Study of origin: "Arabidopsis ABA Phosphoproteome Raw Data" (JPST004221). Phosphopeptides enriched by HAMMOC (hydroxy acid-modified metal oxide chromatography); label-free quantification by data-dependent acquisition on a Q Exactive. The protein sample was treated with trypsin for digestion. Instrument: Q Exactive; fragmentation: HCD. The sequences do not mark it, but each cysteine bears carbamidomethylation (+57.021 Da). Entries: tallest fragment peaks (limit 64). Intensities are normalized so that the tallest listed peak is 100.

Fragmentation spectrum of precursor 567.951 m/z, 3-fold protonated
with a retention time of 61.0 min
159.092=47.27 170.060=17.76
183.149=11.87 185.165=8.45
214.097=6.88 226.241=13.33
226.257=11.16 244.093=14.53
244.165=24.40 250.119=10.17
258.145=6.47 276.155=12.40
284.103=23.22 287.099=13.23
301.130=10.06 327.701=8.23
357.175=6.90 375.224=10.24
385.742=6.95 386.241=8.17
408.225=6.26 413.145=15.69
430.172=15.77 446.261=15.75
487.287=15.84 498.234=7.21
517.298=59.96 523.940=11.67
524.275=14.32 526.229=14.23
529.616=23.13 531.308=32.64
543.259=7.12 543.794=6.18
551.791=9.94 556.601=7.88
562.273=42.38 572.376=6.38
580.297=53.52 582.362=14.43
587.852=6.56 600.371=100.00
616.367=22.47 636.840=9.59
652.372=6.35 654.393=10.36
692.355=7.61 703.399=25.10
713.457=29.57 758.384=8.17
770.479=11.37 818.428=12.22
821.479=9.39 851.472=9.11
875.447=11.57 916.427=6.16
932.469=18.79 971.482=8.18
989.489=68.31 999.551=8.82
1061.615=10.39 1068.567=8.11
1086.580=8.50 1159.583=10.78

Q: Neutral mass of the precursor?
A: Take the m/z, subtract 1.00728, multiply what remains by 3, and you get 1700.831 Da.

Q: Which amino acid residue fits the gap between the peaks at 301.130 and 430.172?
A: Spacing 129.042 -> glutamate (E), residue mass 129.043.

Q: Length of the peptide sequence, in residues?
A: Length: 14 residues.

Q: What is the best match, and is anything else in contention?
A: WNEIPIQS[Phospho]PNAKPK (confidence 0.99)

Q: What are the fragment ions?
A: 159.092 immonium W; 244.165 y2; 284.103 b2-NH3; 301.130 b2; 327.701 y6 2+; 357.175 internal NEI; 413.145 b3-NH3; 430.172 b3; 526.229 b4-NH3; 531.308 y10-H3PO4 2+; 543.259 b4; 562.273 precursor-NH3 3+; 580.297 y10 2+; 587.852 y11-H3PO4 2+; 636.840 y11 2+; 652.372 y12-H3PO4 2+; 654.393 y6; 692.355 y12-H2O 2+; 758.384 y13 2+; 851.472 y8-H3PO4; 1061.615 y10-H3PO4; 1159.583 y10
Likely co-fragmented peptide: KGVTTIIGGGDSVAAVEK, charge 3, m/z 567.98; its peaks: 276.155 y2; 375.224 y3; 386.241 b4; 446.261 y4; 487.287 b5; 517.298 y5; 600.371 b6; 616.367 y6; 703.399 y7; 713.457 b7; 770.479 b8; 818.428 y8; 875.447 y9; 932.469 y10; 989.489 y11; 999.551 b11; 1086.580 b12